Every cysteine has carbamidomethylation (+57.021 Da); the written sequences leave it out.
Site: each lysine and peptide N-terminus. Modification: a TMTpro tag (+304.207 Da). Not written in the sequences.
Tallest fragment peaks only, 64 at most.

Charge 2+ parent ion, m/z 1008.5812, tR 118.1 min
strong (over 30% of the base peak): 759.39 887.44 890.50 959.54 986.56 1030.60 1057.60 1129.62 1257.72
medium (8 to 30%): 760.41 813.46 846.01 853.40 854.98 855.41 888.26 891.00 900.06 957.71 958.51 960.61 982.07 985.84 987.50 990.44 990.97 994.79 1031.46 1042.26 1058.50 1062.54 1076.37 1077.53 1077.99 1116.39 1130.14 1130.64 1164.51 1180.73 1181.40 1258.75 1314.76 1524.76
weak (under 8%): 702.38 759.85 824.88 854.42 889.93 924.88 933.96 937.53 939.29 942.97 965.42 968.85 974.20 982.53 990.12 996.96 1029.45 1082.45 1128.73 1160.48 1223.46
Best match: IEIEAVAVQGPLTTASL
P(correct): 90%
Elemental formula: C84[13C]7H155N19[15N]2O29
Theoretical neutral mass: 2015.1475 Da
Mass error: +0.2 ppm
Matched intensity: 56%
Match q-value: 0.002
Order not fixed by the main ion series: I1-V6, P11-L12, T13-L17
Annotated peaks:
702.38  y7
759.39  y8
887.44  y9
888.26  y9 iso1
959.54  b6
960.61  b6 iso1
986.56  y10
987.50  y10 iso1
1030.60  b7
1031.46  b7 iso1
1057.60  y11
1058.50  y11 iso1
1129.62  b8
1257.72  b9
1258.75  b9 iso1
1314.76  b10
1524.76  b12

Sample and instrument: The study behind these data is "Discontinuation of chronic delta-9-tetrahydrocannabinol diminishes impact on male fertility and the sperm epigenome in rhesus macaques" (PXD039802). Biological source: Macaca mulatta. Conditions of this sample: run type: fraction series; material: seminal fluid; mixed conditions: pre-THC, moderate THC, heavy THC and post-discontinuation samples plus pooled reference. The sample was digested using trypsin. Instrument for these spectra: Orbitrap Fusion. Fragment tolerance: 0.5 m/z.